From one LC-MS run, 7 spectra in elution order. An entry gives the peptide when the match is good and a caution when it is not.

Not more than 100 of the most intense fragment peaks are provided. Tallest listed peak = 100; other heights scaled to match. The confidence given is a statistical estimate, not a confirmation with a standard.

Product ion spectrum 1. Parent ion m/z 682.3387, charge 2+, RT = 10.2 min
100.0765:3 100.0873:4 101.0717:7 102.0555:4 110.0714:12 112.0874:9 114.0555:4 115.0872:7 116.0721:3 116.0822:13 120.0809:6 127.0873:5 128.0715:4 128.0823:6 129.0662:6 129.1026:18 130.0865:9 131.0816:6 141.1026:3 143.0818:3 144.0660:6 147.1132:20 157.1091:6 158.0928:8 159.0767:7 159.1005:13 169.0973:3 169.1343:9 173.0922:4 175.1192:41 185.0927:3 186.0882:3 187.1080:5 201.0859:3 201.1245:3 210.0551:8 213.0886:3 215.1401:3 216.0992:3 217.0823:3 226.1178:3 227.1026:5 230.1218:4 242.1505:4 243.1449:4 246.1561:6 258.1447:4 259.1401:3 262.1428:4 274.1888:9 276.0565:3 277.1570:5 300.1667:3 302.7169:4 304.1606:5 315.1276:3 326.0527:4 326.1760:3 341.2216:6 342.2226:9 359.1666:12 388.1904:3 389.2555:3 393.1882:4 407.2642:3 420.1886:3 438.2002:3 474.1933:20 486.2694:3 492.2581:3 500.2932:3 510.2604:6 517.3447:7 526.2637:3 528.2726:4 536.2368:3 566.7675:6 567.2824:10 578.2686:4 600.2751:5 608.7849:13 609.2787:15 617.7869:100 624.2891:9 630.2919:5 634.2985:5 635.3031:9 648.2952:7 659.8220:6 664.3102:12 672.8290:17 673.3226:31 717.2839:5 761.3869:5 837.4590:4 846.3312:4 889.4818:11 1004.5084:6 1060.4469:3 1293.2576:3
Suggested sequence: RSDDNEETLRK via the M+1 peak (prob. 98%)
Matched intensity: 26%
Cleavages seen: 6 of 10
From protein: Adenylate kinase (let-754, P34346)
Residues the ladder does not order: R1-D3, N5-E6, T8-L9
Explained peaks:
  147.1132 y1
  517.3447 y4
  889.4818 y7
  1004.5084 y8
  359.1666 b3
  474.1933 b4
  717.2839 b6
  846.3312 b7
  1060.4469 b9
  608.7849 b10²⁺
  129.1026 y1-H2O
  130.0865 y1-NH3
  600.2751 b10-NH3²⁺
  672.8290 precursor-H2O²⁺
  673.3226 precursor-NH3²⁺
  102.0555 imm. E
  112.0874 imm. R-NH3

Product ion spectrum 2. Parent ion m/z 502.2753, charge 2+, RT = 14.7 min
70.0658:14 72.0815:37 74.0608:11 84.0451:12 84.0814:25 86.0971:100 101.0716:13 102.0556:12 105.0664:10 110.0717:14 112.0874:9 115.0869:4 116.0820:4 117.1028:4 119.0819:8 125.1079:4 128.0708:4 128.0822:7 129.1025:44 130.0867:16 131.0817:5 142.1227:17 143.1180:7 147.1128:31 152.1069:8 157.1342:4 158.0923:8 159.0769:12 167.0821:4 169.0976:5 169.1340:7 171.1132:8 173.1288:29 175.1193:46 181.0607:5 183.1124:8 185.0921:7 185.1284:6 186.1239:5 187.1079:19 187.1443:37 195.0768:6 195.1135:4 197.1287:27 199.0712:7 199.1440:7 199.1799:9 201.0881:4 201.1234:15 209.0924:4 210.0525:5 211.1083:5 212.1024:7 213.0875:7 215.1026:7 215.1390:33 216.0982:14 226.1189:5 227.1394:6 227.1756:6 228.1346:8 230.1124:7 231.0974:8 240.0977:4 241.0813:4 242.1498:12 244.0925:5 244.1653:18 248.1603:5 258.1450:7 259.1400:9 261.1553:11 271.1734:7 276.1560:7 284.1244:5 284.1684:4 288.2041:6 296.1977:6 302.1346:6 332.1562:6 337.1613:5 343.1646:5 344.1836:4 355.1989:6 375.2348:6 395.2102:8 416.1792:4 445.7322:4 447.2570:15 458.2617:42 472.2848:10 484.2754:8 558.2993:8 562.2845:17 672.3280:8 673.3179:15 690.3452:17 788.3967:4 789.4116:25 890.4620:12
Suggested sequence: LTVQDK[Carboxymethyl]NK (prob. 75%)
Explained peaks:
  147.1128 y1
  261.1553 y2
  447.2570 y3
  562.2845 y4
  690.3452 y5
  789.4116 y6
  395.2102 y6²⁺
  890.4620 y7
  445.7322 y7²⁺
  215.1390 b2
  129.1025 y1-H2O
  130.0867 y1-NH3
  672.3280 y5-H2O
  673.3179 y5-NH3
  337.1613 y5-NH3²⁺
  197.1287 b2-H2O
  296.1977 b3-H2O
  187.1443 a2
  343.1646 internal VQD
  416.1792 internal DK[Carboxymethyl]N
  72.0815 imm. V
  74.0608 imm. T
  84.0451 imm. Q-NH3
  84.0814 imm. K-NH3
  86.0971 imm. L/I
  101.0716 imm. Q

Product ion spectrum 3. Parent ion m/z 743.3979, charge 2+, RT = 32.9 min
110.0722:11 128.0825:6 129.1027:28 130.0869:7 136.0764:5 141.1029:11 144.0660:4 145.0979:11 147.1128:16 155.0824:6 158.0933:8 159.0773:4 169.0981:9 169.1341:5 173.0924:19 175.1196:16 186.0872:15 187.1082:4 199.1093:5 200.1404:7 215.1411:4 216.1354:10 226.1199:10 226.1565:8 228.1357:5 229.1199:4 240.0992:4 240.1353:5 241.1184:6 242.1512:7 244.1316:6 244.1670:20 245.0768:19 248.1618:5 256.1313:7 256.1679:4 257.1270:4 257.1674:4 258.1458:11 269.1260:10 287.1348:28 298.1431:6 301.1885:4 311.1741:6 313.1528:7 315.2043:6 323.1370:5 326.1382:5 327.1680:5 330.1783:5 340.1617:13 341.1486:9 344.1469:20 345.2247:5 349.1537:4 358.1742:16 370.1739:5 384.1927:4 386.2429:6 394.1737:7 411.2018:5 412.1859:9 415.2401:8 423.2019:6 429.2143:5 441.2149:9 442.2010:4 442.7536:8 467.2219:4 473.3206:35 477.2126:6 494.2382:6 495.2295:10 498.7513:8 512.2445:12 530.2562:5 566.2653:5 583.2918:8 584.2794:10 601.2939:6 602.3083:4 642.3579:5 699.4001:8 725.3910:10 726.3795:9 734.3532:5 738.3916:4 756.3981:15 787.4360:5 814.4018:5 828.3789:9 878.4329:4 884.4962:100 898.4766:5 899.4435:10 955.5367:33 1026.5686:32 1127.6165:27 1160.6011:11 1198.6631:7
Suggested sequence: TANATAAPGAADGLRK via the M+1 peak (prob. 99%)
Matched intensity: 53%
Cleavages seen: 9 of 15
From protein: GB1/RHD3-type G domain-containing protein (atln-1, Q9BMU4)
Residues the ladder does not order: T1-A2, G9-D12, G13-R15
Explained peaks:
  147.1128 y1
  473.3206 y4
  787.4360 y8
  884.4962 y9
  442.7536 y9²⁺
  955.5367 y10
  1026.5686 y11
  1127.6165 y12
  1198.6631 y13
  173.0924 b2
  287.1348 b3
  358.1742 b4
  530.2562 b6
  601.2939 b7
  129.1027 y1-H2O
  130.0869 y1-NH3
  642.3579 y6-NH3
  155.0824 b2-H2O
  269.1260 b3-H2O
  340.1617 b4-H2O
  341.1486 b4-NH3
  441.2149 b5-H2O
  512.2445 b6-H2O
  145.0979 a2
  330.1783 a4
  141.1029 internal AP-CO
  158.0933 internal AN-CO
  169.0981 internal AP
  186.0872 internal AN
  226.1199 internal APG
  240.1353 internal AAP
  244.1316 internal ATA
  257.1270 internal ANA
  412.1859 internal PGAAD

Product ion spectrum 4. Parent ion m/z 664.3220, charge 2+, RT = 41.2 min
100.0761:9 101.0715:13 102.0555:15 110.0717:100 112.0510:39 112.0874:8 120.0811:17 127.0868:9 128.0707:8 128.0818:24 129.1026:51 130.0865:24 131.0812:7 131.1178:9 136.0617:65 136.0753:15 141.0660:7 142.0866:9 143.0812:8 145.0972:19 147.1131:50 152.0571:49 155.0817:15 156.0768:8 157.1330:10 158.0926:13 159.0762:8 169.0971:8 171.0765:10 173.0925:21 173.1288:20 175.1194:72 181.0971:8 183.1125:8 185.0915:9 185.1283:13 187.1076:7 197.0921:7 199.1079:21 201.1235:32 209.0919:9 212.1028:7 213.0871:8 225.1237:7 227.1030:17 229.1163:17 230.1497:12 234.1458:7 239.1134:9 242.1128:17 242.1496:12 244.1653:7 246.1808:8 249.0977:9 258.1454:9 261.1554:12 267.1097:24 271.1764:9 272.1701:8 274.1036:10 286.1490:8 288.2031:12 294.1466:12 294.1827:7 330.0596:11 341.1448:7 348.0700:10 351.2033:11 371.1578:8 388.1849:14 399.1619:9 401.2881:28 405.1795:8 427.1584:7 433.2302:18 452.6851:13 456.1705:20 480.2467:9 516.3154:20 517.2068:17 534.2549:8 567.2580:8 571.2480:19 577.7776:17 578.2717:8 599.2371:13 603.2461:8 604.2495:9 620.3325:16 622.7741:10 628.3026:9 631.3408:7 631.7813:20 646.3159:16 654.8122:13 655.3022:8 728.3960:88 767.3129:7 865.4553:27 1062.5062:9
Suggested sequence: ATSSDHPDDILR via the M+1 peak (prob. 99%)
Matched intensity: 32%
Cleavages seen: 9 of 11
From protein: Nuclear anchorage protein 1 (anc-1, Q9N4M4)
Residues the ladder does not order: S3-D5
Explained peaks:
  175.1194 y1
  288.2031 y2
  401.2881 y3
  516.3154 y4
  631.3408 y5
  728.3960 y6
  865.4553 y7
  433.2302 y7²⁺
  577.7776 y10²⁺
  628.3026 y11²⁺
  173.0925 b2
  158.0926 y1-NH3
  271.1764 y2-NH3
  155.0817 b2-H2O
  242.1128 b3-H2O
  145.0972 a2
  654.8122 precursor-H2O²⁺
  655.3022 precursor-NH3²⁺
  427.1584 internal SSDH
  110.0717 imm. H
  112.0874 imm. R-NH3

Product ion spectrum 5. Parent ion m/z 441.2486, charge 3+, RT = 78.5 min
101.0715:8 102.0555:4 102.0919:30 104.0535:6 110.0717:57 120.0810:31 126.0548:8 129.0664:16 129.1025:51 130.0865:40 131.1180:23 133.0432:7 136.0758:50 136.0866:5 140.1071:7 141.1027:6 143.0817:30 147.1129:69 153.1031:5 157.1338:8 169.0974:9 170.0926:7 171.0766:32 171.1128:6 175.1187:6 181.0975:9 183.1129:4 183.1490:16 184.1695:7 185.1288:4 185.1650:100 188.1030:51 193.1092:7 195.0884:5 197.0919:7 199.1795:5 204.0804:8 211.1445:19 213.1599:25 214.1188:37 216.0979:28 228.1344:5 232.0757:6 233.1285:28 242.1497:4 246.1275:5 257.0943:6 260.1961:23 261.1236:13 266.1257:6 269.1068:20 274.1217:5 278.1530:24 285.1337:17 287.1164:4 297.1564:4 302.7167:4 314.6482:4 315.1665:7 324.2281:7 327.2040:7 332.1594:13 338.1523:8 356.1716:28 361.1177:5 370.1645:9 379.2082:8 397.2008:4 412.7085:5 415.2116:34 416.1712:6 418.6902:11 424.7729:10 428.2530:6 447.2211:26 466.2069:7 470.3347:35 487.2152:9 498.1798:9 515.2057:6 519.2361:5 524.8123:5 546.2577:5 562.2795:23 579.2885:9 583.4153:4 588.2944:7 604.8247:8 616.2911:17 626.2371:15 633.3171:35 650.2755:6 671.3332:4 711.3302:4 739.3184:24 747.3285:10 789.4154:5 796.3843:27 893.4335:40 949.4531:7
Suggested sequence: LC[Carbamidomethyl]AEHQIPLIK (prob. 99%)
Precursor mass error: +1.2 ppm
Matched intensity: 24%
Cleavages seen: 8 of 10
From protein: Small ribosomal subunit protein eS12 (rps-12, P49196)
Residues the ladder does not order: A3-E4, H5-Q6
Explained peaks:
  147.1129 y1
  260.1961 y2
  470.3347 y4
  583.4153 y5
  424.7729 y7²⁺
  524.8123 y9²⁺
  604.8247 y10²⁺
  274.1217 b2
  739.3184 b6
  370.1645 b6²⁺
  949.4531 b8
  129.1025 y1-H2O
  130.0865 y1-NH3
  246.1275 a2
  101.0715 imm. Q
  102.0555 imm. E
  110.0717 imm. H
  133.0432 imm. C(cam)

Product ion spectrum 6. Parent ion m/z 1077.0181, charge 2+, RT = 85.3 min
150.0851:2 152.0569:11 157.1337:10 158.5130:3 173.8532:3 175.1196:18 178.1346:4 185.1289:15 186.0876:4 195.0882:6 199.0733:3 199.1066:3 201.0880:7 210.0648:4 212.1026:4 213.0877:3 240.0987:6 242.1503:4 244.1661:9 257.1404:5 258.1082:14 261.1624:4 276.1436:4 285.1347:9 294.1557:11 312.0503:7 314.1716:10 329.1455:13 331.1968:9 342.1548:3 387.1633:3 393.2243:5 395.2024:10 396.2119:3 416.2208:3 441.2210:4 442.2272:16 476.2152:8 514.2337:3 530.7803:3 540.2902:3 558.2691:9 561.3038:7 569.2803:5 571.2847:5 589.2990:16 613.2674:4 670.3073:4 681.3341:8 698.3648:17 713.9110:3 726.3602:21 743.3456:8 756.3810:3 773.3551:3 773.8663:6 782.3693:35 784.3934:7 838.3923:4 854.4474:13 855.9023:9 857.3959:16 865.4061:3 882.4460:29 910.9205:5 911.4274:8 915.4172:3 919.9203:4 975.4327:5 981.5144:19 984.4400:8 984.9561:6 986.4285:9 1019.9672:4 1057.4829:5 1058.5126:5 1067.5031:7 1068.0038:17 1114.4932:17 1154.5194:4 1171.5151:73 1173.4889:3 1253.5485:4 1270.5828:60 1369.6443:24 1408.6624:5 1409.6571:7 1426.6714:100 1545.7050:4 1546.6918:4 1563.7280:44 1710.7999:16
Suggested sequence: LAEQFHGVVGGAENGQYGYR via the M+1 peak (prob. 99%)
Matched intensity: 84%
Cleavages seen: 17 of 19
From protein: Alkyldihydroxyacetonephosphate synthase (ads-1, O45218)
Residues the ladder does not order: G15-Q16, G18-Y19
Explained peaks:
  175.1196 y1
  395.2024 y3
  558.2691 y4
  743.3456 y6
  857.3959 y7
  986.4285 y8
  1057.4829 y9
  1114.4932 y10
  1171.5151 y11
  1270.5828 y12
  1369.6443 y13
  1426.6714 y14
  1563.7280 y15
  782.3693 y15²⁺
  1710.7999 y16
  855.9023 y16²⁺
  919.9203 y17²⁺
  984.4400 y18²⁺
  1019.9672 y19²⁺
  185.1289 b2
  314.1716 b3
  442.2272 b4
  589.2990 b5
  726.3602 b6
  882.4460 b8
  981.5144 b9
  1253.5485 y12-NH3
  1408.6624 y14-H2O
  1545.7050 y15-H2O
  1546.6918 y15-NH3
  773.3551 y15-H2O²⁺
  773.8663 y15-NH3²⁺
  910.9205 y17-H2O²⁺
  911.4274 y17-NH3²⁺
  571.2847 b5-H2O
  157.1337 a2
  561.3038 a5
  698.3648 a6
  854.4474 a8
  1067.5031 precursor-H2O²⁺
  1068.0038 precursor-NH3²⁺
  186.0876 internal GQ
  195.0882 internal HG
  201.0880 internal AE
  240.0987 internal EQ-H2O
  257.1404 internal FH-CO
  258.1082 internal EQ
  285.1347 internal FH
  294.1557 internal HGV
  329.1455 internal AEQ
  342.1548 internal FHG
  393.2243 internal HGVV
  441.2210 internal FHGV
  476.2152 internal AEQF
  1409.6571 y14-H2O isotope

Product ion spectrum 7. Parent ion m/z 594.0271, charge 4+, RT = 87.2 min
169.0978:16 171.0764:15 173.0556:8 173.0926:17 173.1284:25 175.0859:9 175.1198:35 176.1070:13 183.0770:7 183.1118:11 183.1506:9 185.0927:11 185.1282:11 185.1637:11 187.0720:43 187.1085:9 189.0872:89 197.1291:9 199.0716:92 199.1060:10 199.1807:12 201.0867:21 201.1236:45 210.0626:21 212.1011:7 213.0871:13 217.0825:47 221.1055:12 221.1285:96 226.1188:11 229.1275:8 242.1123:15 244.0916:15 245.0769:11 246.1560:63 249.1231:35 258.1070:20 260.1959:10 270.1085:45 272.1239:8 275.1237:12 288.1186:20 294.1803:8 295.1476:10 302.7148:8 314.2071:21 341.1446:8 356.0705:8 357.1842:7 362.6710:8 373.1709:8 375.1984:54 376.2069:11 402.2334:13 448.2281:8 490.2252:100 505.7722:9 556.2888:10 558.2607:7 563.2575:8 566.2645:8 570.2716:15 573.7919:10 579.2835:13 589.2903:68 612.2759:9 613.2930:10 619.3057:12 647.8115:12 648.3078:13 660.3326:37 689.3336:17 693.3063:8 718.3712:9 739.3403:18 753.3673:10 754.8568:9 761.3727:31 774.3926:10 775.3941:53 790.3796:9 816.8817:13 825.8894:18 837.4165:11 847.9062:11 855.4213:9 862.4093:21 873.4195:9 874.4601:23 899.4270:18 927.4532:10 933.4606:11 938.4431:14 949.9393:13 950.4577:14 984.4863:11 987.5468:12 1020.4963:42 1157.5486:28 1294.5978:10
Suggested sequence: DTAGETFENIHHSATTAVDEAR via the M+1 peak (prob. 99%)
Matched intensity: 61%
Cleavages seen: 17 of 21
From protein: Plant Late Embryo Abundant (LEA) related (lea-1, H2FLL1)
Residues the ladder does not order: D1-T2, G4-E5, E8-I10
Explained peaks:
  175.1198 y1
  246.1560 y2
  375.1984 y3
  490.2252 y4
  589.2903 y5
  295.1476 y5²⁺
  660.3326 y6
  761.3727 y7
  862.4093 y8
  933.4606 y9
  1020.4963 y10
  1157.5486 y11
  579.2835 y11²⁺
  1294.5978 y12
  647.8115 y12²⁺
  825.8894 y15²⁺
  899.4270 y16²⁺
  949.9393 y17²⁺
  217.0825 b2
  288.1186 b3
  229.1275 y2-NH3
  357.1842 y3-H2O
  570.2716 y11-H2O²⁺
  816.8817 y15-H2O²⁺
  199.0716 b2-H2O
  270.1085 b3-H2O
  189.0872 a2
  173.0926 internal TA
  183.0770 internal EA-H2O
  187.0720 internal GE
  201.0867 internal EA
  221.1285 internal TF-CO
  244.0916 internal EN
  245.0769 internal DE
  249.1231 internal TF
  258.1070 internal AGE
  275.1237 internal HH
  648.3078 y12²⁺ isotope

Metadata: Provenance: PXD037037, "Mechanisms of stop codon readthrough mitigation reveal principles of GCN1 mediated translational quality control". The study's record names Caenorhabditis elegans and Homo sapiens. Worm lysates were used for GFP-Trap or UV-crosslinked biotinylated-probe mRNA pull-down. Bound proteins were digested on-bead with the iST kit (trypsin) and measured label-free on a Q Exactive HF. The peptides come from proteins digested with trypsin. Acquired on Q Exactive HF with HCD.